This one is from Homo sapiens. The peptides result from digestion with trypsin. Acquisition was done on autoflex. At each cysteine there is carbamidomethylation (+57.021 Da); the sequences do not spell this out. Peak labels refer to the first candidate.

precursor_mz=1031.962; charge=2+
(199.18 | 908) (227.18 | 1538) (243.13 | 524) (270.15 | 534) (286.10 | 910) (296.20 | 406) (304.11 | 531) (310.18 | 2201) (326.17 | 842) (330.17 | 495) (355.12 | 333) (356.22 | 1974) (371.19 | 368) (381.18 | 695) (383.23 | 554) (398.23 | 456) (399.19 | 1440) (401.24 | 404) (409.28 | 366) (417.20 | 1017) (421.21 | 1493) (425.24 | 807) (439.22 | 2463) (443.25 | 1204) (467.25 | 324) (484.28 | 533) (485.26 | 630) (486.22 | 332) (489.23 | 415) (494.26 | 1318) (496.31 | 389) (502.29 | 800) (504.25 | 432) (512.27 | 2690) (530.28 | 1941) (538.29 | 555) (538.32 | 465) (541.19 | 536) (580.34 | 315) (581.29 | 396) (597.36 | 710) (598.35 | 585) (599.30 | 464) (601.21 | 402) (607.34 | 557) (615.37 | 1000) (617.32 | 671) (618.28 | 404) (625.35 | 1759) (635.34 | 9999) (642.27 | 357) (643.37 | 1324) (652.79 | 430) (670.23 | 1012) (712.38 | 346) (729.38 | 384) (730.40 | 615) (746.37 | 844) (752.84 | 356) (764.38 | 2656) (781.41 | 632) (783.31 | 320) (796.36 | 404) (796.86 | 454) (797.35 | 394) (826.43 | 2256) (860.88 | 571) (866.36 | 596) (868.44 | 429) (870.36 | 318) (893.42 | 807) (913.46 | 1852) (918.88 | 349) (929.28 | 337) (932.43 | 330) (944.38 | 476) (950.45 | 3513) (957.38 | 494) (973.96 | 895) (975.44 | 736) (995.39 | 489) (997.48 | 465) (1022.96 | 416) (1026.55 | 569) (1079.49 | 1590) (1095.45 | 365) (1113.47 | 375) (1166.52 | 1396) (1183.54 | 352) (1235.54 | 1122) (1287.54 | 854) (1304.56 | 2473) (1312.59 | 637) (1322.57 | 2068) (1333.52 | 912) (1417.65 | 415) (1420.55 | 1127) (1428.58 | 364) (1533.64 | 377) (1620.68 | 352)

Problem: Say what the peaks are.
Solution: {"y5": 635.34, "y8": 950.45, "b5-H2O": 512.27, "y6": 764.38, "y3": 439.22, "y2": 310.18, "y12-H3PO4": 1322.57, "b3": 356.22, "b5": 530.28, "b6-H2O": 625.35, "y9": 1079.49, "b2": 227.18, "y3-H2O": 421.21, "y10": 1166.52, "b6": 643.37, "b4": 443.25, "y12": 1420.55, "y11-H3PO4": 1235.54, "internal-LESS": 417.20, "a6": 615.37, "y11": 1333.52, "internal-ESS-H2O": 286.10, "a2": 199.18, "y6-H2O": 746.37, "internal-EPV": 326.17, "b4-H2O": 425.24, "y7": 893.42, "a5": 502.29, "y5-H2O": 617.32, "b7": 730.40, "y4": 538.29, "internal-ESS": 304.11, "internal-LE": 243.13, "internal-LES": 330.17, "p-H2O++": 1022.96, "internal-PVEY": 489.23, "y11-H3PO4++": 618.28, "y13": 1533.64, "b10": 1113.47, "b10-H2O": 1095.45, "b13": 1428.58, "y14": 1620.68, "y16++": 918.88, "b7-H2O": 712.38, "y8-H2O": 932.43}

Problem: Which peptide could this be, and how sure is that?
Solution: LLESSLSS[Phospho]SEGEEPVEYK, 98%

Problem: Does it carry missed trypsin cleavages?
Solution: Missed cleavages: none.

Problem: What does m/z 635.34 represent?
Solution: The ion at m/z 635.34 is y5, corresponding to the last 5 residues (PVEYK), charge 1+.

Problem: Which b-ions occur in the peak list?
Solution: b2, b3, b4, b5, b6, b7, b10 and b13.